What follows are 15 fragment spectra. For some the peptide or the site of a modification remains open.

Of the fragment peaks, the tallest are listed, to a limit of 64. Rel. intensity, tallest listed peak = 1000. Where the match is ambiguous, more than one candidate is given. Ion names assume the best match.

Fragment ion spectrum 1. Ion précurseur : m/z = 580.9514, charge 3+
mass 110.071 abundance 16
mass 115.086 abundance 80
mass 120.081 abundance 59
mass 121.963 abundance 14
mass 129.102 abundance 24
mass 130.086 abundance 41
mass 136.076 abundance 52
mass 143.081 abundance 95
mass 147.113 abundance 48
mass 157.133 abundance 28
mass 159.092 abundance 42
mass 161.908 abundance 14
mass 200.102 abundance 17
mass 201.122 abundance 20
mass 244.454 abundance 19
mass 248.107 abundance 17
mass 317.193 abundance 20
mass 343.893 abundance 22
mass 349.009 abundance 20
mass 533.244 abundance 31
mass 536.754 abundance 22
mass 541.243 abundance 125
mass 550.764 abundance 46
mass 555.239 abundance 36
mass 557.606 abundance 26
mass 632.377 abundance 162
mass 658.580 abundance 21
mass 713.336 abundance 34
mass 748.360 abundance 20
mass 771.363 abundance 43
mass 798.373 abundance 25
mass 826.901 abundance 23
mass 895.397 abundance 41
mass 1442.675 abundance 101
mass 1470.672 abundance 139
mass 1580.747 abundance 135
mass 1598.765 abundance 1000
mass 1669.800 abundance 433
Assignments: 147.113 = y1 | 632.377 = y6 | 1442.675 = y12 | 1598.765 = y14 | 1669.800 = y15 | 143.081 = b2 | 200.102 = b3 | 129.102 = y1-H2O | 130.086 = y1-NH3 | 201.122 = y2-NH3 | 1580.747 = y14-H2O | 115.086 = a2 | 120.081 = immonium F | 159.092 = immonium W
Shortlist:
- AAGVNVEPFWPGLFAK + a calcium ion in place of two protons (+37.947 Da) (site open), 0.40
Observed mass: 1739.832 Da

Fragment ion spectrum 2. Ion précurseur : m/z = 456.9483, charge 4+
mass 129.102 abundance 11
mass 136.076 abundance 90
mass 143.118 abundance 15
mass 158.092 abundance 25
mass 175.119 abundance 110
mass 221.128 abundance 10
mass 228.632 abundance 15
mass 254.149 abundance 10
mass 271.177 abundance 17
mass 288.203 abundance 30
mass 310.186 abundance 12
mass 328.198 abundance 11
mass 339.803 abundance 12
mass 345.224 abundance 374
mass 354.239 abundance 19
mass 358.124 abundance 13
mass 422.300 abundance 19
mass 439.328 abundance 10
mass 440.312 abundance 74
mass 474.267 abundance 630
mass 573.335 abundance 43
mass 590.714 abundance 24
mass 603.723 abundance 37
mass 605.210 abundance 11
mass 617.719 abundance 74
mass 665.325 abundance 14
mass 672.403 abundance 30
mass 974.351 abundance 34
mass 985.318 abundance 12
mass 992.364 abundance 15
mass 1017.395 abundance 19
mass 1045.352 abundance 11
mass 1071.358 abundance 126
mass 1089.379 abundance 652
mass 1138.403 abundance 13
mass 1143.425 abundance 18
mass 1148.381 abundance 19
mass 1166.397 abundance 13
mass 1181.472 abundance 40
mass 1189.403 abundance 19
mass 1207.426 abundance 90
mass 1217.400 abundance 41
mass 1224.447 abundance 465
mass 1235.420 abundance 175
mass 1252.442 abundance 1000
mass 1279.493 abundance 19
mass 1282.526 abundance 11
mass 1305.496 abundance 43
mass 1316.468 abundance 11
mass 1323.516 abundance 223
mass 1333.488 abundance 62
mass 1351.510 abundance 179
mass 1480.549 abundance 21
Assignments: 175.119 = y1 | 288.203 = y2 | 345.224 = y3 | 474.267 = y4 | 573.335 = y5 | 1181.472 = y9 | 1282.526 = y10 | 974.351 = b8 | 1089.379 = b9 | 1252.442 = b10 | 1351.510 = b11 | 1480.549 = b12 | 158.092 = y1-NH3 | 271.177 = y2-NH3 | 328.198 = y3-NH3 | 228.632 = y4-H2O 2+ | 1071.358 = b9-H2O | 1235.420 = b10-NH3 | 617.719 = b10-H2O 2+ | 1333.488 = b11-H2O | 1224.447 = a10 | 1323.516 = a11 | 136.076 = immonium Y
Shortlist:
- NKDQGTYEDYVEGLR + a calcium ion in place of two protons (+37.947 Da) (site open), 0.90
From protein: Myosin light polypeptide 6 (MYL6, P60660)
Observed mass: 1823.764 Da

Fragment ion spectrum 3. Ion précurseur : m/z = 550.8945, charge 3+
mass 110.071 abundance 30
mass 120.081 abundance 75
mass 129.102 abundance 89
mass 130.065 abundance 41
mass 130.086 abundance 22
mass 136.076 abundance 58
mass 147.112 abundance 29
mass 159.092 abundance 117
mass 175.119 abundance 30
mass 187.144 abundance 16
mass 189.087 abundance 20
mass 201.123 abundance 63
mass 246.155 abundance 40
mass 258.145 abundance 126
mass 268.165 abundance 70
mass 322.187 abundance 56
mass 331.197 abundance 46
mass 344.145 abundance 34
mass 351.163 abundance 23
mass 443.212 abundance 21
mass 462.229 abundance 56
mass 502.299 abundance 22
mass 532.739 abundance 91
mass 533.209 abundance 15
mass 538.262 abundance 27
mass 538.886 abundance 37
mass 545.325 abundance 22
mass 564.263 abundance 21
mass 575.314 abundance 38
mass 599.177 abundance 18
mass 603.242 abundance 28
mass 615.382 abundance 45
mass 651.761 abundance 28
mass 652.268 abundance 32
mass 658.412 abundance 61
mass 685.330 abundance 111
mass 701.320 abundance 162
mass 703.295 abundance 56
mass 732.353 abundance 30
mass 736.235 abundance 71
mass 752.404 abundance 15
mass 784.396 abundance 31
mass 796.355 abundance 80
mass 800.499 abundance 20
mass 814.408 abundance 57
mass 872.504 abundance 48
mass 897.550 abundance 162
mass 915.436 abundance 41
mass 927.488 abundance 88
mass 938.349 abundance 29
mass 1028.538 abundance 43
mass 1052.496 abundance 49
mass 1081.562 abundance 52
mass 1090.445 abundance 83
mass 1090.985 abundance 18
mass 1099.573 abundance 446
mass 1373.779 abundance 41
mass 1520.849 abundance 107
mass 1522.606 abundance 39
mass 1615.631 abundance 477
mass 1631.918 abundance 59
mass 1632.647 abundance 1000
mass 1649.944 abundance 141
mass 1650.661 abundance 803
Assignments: 175.119 = y1 | 322.187 = y2 | 538.262 = y4 | 685.330 = y5 | 784.396 = y6 | 915.436 = y7 | 1052.496 = y8 | 603.242 = y9 2+ | 651.761 = y10 2+ | 1522.606 = y12 | 599.177 = b5 | 736.235 = b6 | 1650.661 = p | 110.071 = immonium H | 120.081 = immonium F | 136.076 = immonium Y | 652.268 = y10 2+ 13C
Shortlist:
- QGYPDHMVFSEFR and a calcium ion in place of two protons (+37.947 Da), position not fixed by the fragments, 0.40
Observed mass: 1649.662 Da

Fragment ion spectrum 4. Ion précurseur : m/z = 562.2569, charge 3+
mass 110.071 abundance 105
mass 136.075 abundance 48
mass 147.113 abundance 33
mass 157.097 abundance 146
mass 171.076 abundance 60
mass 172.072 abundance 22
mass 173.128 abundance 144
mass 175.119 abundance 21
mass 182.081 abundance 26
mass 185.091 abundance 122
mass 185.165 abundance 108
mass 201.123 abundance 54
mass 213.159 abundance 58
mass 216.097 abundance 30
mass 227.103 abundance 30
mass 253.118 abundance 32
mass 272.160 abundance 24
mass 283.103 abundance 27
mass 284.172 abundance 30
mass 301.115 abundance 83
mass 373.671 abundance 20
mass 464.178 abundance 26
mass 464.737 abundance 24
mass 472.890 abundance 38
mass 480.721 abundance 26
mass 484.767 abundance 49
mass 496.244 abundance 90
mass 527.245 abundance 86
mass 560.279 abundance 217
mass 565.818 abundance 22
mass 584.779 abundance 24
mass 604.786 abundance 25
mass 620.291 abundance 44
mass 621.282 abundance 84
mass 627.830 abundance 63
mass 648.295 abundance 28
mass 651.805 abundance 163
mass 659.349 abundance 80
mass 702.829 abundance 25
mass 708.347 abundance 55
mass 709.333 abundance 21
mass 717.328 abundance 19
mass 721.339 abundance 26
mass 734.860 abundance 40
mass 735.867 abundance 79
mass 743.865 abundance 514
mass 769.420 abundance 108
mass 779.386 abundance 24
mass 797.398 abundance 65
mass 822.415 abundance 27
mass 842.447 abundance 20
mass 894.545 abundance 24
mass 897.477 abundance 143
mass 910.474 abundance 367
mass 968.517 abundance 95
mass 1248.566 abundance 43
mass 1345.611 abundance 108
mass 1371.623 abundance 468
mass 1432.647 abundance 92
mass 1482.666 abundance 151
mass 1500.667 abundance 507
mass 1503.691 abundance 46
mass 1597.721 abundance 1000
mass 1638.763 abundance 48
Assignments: 182.081 = y1 | 253.118 = y2 | 560.279 = y5 | 464.737 = y8 2+ | 1371.623 = y12 | 1500.667 = y13 | 1597.721 = y14 | 185.091 = b2 | 648.295 = b12 2+ | 1432.647 = b13 | 1503.691 = b14 | 1482.666 = y13-H2O | 157.097 = a2 | 227.103 = PE internal | 110.071 = immonium H | 136.075 = immonium Y
Shortlist:
- SPEGEQEDRPGLHAY, 0.98
Molecular formula: C71H105N21O27
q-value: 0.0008
From protein: Lymphocyte-specific protein 1 (LSP1, P33241)
Observed mass: 1683.749 Da

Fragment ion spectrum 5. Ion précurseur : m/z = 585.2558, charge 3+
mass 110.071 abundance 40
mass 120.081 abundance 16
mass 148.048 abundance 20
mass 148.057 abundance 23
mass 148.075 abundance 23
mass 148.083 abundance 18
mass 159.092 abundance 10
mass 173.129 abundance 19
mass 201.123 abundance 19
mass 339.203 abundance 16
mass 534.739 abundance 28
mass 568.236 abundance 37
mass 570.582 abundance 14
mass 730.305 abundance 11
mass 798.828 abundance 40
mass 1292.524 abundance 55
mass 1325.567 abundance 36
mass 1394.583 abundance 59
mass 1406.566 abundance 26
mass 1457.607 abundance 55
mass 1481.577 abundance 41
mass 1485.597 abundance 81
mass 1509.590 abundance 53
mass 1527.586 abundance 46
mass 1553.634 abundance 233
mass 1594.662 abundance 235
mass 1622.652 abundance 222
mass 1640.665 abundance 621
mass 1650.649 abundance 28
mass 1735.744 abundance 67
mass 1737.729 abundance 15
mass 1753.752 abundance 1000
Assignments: 1292.524 = y10 | 1406.566 = y11 | 1553.634 = y12 | 1640.665 = y13 | 201.123 = b2 | 1325.567 = b11 | 1485.597 = b12 | 1622.652 = b13 | 173.129 = a2 | 1457.607 = a12 | 1594.662 = a13 | 1753.752 = p | 110.071 = immonium H | 120.081 = immonium F
Shortlist:
- LSFNPTQLEEQC[+57.0215]HI with a calcium ion in place of two protons (+37.947 Da) (unlocalised), 0.90
From protein: Beta-lactoglobulin (LGB, P02754)
Observed mass: 1752.746 Da

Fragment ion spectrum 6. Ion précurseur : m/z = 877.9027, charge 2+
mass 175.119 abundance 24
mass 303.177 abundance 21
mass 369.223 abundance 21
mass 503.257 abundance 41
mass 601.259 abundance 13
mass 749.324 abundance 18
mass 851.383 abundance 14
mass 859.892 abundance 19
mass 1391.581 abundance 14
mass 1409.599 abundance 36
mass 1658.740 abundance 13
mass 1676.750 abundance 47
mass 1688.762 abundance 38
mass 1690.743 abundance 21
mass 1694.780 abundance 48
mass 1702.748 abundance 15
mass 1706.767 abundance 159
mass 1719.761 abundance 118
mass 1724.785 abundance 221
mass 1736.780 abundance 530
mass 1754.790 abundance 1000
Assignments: 175.119 = y1 | 303.177 = y2 | 503.257 = y4 | 1409.599 = y12-NH3 | 1754.790 = p
Shortlist:
- QISNLQQSISDAEQR with a calcium ion in place of two protons (+37.947 Da) (unlocalised), 0.40
Observed mass: 1753.791 Da

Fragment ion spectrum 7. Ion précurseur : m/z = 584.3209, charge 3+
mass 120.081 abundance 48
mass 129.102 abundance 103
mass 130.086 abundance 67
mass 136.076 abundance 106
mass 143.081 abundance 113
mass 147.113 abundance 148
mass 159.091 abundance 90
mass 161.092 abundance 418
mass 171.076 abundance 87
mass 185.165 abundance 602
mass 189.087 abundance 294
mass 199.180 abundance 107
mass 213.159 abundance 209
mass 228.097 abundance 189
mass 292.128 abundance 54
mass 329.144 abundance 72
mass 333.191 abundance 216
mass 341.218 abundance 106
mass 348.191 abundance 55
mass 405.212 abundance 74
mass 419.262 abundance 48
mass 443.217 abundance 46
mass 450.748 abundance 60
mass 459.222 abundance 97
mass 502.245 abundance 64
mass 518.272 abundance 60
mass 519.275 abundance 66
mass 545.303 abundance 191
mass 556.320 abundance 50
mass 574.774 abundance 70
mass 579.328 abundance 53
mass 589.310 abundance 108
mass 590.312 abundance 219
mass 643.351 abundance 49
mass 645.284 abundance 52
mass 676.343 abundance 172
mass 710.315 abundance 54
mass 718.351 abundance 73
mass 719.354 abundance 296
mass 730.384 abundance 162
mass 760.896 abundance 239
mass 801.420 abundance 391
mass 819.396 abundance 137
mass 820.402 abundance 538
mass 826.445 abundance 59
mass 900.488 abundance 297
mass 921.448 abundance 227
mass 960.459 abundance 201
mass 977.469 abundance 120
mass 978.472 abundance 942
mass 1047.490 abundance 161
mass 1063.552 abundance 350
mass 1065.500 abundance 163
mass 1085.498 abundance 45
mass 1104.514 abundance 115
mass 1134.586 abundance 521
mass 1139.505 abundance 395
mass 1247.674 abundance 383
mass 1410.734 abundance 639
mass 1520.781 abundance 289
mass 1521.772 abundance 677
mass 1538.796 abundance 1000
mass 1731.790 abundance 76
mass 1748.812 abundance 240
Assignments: 147.113 = y1 | 419.262 = y3 | 556.320 = y4 | 643.351 = y5 | 730.384 = y6 | 801.420 = y7 | 900.488 = y8 | 450.748 = y8 2+ | 1063.552 = y9 | 1134.586 = y10 | 1247.674 = y11 | 1410.734 = y12 | 1538.796 = y13 | 826.445 = y14 2+ | 213.159 = b2 | 341.218 = b3 | 129.102 = y1-H2O | 130.086 = y1-NH3 | 1520.781 = y13-H2O | 1521.772 = y13-NH3 | 760.896 = y13-H2O 2+ | 185.165 = a2 | 292.128 = QY internal | 348.191 = YLA internal | 405.212 = IQY internal | 136.076 = immonium Y
Shortlist:
- VIQYLAYVASSHK[+57.0215]SK, 0.65
- VIQYLAYVASSH[+57.0215]KSK, 0.10
The fragments leave the site open.
Observed mass: 1749.941 Da

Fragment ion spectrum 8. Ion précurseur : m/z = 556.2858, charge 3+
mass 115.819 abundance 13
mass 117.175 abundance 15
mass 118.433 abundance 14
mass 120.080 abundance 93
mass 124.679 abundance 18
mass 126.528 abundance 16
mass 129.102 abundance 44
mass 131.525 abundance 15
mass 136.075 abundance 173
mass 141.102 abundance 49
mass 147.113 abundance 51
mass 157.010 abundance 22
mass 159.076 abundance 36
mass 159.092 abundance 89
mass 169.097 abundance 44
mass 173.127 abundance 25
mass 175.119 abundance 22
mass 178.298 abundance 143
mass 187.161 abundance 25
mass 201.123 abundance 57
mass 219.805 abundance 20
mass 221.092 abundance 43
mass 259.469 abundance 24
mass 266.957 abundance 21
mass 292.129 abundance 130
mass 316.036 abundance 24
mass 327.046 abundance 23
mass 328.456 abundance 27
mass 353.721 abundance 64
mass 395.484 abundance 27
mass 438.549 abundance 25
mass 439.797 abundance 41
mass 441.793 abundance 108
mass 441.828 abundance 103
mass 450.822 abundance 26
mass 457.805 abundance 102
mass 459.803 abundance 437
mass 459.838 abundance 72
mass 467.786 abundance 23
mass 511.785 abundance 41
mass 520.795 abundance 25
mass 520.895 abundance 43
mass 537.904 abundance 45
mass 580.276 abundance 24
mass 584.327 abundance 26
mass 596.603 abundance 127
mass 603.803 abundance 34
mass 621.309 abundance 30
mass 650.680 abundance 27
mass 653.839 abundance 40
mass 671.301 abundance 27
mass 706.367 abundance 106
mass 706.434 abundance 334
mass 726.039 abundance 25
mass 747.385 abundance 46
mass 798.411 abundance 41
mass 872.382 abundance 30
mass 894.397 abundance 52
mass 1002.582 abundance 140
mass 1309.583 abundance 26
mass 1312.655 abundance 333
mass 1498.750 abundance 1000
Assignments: nothing assigned
Shortlist: not identified
Observed mass: 1665.836 Da

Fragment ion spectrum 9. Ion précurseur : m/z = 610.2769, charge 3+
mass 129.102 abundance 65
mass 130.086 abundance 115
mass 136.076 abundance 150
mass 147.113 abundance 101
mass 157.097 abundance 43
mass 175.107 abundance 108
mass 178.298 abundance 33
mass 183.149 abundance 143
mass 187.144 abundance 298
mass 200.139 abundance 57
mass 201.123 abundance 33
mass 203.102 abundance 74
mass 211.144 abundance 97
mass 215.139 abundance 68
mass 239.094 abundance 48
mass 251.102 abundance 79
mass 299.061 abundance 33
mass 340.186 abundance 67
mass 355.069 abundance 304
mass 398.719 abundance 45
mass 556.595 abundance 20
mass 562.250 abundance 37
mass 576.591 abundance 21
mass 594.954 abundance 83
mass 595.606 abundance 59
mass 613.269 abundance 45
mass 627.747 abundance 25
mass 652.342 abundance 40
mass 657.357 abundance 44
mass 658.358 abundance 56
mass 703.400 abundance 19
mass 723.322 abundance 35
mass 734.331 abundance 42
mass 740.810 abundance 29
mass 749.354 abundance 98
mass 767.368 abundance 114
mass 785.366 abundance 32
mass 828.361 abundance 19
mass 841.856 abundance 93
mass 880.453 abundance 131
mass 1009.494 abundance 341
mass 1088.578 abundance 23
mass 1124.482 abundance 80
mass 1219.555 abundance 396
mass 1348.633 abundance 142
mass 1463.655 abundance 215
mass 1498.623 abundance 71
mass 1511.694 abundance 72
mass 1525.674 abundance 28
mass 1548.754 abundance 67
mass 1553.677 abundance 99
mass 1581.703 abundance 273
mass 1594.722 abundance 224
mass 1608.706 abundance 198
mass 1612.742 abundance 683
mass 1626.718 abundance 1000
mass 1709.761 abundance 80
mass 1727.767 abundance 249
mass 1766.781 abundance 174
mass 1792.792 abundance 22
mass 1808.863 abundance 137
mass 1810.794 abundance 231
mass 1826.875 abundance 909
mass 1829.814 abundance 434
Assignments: nothing assigned
Shortlist: not identified
Observed mass: 1827.809 Da

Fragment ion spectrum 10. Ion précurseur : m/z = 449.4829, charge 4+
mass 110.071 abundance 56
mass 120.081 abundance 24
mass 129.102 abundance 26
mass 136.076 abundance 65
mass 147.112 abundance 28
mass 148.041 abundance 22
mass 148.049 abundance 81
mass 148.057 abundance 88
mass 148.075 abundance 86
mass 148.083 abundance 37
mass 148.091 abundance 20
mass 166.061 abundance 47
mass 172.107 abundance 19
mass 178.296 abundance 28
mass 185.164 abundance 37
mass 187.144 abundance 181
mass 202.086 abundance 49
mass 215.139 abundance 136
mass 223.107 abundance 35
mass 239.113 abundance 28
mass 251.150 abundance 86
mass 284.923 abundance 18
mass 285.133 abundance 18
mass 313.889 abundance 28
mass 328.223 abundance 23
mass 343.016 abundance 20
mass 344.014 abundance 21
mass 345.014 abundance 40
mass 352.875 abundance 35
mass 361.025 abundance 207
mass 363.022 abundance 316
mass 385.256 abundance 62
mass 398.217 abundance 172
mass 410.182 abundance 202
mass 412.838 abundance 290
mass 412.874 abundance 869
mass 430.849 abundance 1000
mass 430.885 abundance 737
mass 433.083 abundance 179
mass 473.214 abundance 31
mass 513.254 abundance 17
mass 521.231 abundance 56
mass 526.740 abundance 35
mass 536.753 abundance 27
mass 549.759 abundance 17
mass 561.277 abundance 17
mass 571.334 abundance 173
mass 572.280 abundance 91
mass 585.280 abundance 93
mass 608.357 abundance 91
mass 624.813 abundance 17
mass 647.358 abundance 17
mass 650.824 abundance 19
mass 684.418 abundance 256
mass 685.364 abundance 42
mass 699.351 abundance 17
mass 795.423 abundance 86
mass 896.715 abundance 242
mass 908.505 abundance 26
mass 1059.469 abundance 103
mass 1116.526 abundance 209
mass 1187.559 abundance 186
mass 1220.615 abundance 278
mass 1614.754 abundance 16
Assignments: nothing assigned
Shortlist: unidentified
Observed mass: 1793.902 Da

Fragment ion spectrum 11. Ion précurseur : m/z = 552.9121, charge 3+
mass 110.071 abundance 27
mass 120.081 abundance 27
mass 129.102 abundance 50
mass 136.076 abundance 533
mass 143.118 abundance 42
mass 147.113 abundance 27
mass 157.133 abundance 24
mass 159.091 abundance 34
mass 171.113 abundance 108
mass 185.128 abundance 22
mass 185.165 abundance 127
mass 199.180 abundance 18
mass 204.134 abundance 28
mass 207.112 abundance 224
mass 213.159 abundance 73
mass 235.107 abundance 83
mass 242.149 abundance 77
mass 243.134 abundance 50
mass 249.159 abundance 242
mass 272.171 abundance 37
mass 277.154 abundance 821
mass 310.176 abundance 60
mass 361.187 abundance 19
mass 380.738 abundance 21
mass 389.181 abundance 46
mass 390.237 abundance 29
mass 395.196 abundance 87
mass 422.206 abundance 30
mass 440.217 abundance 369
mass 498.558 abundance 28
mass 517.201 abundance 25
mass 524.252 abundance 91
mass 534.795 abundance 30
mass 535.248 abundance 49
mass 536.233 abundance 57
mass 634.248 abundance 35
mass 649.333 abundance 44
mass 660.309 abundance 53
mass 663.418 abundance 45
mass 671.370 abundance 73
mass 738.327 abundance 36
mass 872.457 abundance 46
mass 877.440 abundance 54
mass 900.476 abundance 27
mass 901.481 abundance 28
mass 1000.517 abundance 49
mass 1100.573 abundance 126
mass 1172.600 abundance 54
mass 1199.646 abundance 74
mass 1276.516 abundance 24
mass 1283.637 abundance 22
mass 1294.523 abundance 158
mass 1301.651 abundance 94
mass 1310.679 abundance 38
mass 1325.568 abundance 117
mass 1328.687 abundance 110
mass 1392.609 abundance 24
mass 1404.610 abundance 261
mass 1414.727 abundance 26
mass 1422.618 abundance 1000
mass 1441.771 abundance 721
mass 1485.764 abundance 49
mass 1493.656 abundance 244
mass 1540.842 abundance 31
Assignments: nothing assigned
Shortlist: unassigned
Observed mass: 1655.714 Da

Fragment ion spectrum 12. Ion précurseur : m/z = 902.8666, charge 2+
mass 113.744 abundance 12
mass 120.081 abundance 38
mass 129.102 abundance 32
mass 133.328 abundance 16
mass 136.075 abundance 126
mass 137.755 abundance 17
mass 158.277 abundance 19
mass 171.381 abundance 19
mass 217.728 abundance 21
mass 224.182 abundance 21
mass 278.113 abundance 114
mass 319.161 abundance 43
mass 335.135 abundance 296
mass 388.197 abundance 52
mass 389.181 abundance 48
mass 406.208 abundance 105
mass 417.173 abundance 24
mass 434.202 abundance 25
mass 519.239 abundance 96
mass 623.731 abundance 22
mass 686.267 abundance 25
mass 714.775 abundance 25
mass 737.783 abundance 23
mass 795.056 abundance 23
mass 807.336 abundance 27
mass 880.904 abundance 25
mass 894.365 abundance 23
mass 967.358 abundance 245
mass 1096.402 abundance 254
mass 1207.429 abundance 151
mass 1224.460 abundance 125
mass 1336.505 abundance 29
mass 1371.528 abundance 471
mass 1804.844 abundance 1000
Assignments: 319.161 = y2 | 519.239 = y4 | 807.336 = y6 | 967.358 = y7 | 1096.402 = y8 | 1224.460 = y9 | 1371.528 = y10 | 686.267 = y10 2+ | 278.113 = b2 | 335.135 = b3 | 434.202 = b4 | 129.102 = y1-H2O | 1207.429 = y9-NH3 | 417.173 = b4-NH3 | 406.208 = a4 | 120.081 = immonium F | 136.075 = immonium Y
Shortlist:
- YNGVFQEC[+57.0215]C[+57.0215]QAED[+57.0215]K, 0.75
Observed mass: 1803.719 Da

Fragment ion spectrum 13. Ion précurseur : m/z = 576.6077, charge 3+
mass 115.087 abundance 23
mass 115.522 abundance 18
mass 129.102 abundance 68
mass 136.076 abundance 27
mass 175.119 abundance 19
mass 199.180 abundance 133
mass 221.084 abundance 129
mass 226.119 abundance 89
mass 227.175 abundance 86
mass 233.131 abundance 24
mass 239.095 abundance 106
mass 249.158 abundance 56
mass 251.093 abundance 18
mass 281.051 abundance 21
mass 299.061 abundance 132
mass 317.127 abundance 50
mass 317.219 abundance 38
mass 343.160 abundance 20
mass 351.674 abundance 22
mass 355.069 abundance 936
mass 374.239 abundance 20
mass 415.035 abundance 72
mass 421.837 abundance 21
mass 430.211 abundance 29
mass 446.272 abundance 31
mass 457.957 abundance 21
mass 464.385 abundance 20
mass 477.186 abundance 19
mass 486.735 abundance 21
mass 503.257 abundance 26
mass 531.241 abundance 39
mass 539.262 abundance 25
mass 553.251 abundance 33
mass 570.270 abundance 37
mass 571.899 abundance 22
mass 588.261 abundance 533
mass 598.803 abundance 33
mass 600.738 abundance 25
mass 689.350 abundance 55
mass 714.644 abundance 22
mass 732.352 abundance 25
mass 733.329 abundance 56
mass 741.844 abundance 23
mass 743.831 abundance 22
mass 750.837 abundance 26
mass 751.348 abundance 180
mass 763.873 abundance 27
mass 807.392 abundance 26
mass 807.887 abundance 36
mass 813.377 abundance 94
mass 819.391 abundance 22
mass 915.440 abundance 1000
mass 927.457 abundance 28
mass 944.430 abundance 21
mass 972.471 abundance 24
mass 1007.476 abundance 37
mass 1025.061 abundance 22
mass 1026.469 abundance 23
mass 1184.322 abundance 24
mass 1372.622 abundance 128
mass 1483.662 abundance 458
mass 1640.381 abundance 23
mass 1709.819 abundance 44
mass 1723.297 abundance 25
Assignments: 317.219 = y3 | 374.239 = y4 | 689.350 = y7 | 915.440 = y9 | 588.261 = b5 | 343.160 = b6 2+ | 813.377 = b7 | 129.102 = y1-H2O | 1026.469 = y10-NH3
Shortlist:
- KEASD[+57.0215]PQPEEADGGLK, 0.10
- K[+57.0215]EASDPQPEEADGGLK, 0.10
- [+57.0215]-KEASDPQPEEADGGLK, 0.10
- KE[+57.0215]ASDPQPEEADGGLK, 0.05
The fragments leave the site open.
Observed mass: 1726.801 Da

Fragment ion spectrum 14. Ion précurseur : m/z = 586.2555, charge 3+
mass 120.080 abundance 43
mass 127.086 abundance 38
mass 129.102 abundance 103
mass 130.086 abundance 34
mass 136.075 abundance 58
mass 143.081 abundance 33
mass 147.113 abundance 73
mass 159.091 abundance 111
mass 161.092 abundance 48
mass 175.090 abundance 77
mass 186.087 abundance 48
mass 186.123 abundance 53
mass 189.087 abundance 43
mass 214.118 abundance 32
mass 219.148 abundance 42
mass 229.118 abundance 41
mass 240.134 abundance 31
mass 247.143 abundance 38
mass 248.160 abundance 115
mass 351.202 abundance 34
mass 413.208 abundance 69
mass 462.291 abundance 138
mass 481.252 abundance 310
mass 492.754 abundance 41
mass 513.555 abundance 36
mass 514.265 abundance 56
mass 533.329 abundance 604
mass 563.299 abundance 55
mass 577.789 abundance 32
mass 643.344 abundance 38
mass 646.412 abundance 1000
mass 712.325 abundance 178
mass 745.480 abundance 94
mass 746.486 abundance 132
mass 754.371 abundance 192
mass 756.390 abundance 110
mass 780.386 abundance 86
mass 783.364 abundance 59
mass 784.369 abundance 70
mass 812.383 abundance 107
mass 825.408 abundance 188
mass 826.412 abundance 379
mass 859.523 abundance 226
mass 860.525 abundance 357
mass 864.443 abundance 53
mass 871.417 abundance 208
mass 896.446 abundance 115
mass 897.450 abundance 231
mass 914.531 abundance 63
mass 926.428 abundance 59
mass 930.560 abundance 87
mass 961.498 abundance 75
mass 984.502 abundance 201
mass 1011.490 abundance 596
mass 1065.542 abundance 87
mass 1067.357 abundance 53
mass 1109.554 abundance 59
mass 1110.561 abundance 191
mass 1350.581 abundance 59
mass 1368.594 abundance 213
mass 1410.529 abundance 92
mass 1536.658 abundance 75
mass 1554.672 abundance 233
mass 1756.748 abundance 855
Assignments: 147.113 = y1 | 248.160 = y2 | 1368.594 = y12 | 1554.672 = y13 | 1067.357 = b9 | 1410.529 = b12 | 129.102 = y1-H2O | 130.086 = y1-NH3 | 1350.581 = y12-H2O | 1536.658 = y13-H2O | 175.090 = a2 | 1756.748 = p | 159.091 = immonium W
Shortlist:
- AMWPDGQQDITEVTK and a calcium ion in place of two protons (+37.947 Da), position not fixed by the fragments, 0.40
Observed mass: 1755.745 Da

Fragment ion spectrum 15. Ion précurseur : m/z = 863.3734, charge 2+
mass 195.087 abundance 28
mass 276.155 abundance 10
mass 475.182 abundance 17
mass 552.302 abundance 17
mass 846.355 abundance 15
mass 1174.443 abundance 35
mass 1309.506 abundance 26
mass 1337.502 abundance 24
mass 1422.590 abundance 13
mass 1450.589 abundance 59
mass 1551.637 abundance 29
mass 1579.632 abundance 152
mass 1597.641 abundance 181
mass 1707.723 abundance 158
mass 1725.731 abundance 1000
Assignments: 276.155 = y2 | 552.302 = y4 | 195.087 = b2 | 1174.443 = b11 | 1337.502 = b12 | 1450.589 = b13 | 1579.632 = b14 | 1309.506 = a12 | 1422.590 = a13 | 1551.637 = a14 | 1725.731 = p
Shortlist:
- GHENVEAAQAEYIEK plus a calcium ion in place of two protons (+37.947 Da), site not determined, 0.40
Observed mass: 1724.732 Da

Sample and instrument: The sample under study is from Homo sapiens. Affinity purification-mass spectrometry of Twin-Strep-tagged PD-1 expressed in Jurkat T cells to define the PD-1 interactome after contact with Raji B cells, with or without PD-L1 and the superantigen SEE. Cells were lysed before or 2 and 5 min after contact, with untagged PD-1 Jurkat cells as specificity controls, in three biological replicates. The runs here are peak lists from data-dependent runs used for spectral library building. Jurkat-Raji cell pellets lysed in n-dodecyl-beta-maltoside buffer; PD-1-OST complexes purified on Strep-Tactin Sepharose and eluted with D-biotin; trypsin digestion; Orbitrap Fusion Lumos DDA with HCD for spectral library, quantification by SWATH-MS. Cleaved with trypsin. Spectra from Orbitrap Fusion Lumos. Fragment m/z values are singly charged equivalents where a charge could be assigned, and as recorded otherwise.